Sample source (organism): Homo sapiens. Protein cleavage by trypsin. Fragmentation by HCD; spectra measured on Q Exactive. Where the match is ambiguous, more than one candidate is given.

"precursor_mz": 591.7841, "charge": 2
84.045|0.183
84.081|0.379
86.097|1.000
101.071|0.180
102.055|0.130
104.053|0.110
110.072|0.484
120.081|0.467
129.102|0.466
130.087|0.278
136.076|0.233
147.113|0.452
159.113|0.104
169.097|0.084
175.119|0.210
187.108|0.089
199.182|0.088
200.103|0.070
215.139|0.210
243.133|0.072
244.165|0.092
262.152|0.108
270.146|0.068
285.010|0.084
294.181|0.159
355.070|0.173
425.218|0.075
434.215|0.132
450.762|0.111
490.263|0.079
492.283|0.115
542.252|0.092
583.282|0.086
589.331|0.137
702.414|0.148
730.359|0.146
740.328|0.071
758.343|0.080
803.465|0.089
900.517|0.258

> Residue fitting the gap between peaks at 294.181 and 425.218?
The residue matching the gap of 131.037 is methionine (M), residue mass 131.040.

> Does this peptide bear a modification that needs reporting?
No, nothing to report.

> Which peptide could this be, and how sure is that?
VSEHFSAMFK
Confidence: confident, 99%

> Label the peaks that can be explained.
147.113: y1
294.181: y2
425.218: y3
583.282: y5
730.359: y6
434.215: y7^2+
542.252: y9^2+
187.108: b2
758.343: b7
129.102: y1-H2O
130.087: y1-NH3
169.097: b2-H2O
740.328: b7-H2O
159.113: a2
84.045: immonium E-H2O
84.081: immonium K-NH3
102.055: immonium E
104.053: immonium M
110.072: immonium H
120.081: immonium F

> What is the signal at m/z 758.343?
Peak at m/z 758.343, assigned b7: the first 7 residues (VSEHFSA), charge 1+.